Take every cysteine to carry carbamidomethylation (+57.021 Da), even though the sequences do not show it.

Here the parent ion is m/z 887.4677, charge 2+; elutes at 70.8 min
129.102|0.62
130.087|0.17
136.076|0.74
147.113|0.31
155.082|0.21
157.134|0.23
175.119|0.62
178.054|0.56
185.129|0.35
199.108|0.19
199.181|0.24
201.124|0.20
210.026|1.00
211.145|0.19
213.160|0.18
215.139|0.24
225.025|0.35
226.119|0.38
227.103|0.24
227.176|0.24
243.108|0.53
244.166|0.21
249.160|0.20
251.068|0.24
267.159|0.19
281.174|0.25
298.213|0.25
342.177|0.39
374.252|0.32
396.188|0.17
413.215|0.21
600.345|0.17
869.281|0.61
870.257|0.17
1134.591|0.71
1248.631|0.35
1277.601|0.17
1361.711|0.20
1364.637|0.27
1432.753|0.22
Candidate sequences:
1. NQVALNPSNTVFDAKR (fairly high, 90%)
Modifications: none
Calculated mass: 1772.9169 Da
Precursor error: +2.2 ppm
Share of listed intensity explained: 28%
Ions assigned: {"y1+": 175.119, "b2+": 243.108, "b3+": 342.177, "y3+": 374.252, "b4-NH3+": 396.188, "b4+": 413.215, "y10+": 1134.591, "y11+": 1248.631, "y12+": 1361.711, "y13+": 1432.753}

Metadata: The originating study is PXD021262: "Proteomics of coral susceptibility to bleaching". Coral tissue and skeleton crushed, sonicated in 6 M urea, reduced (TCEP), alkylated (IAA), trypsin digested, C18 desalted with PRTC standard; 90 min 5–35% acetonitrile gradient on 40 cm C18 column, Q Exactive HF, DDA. Conditions of this sample: organism: Montipora capitata; material: coral tissue and skeletal matrix. Proteins were cut into peptides with trypsin. Ion dissociation was performed by HCD.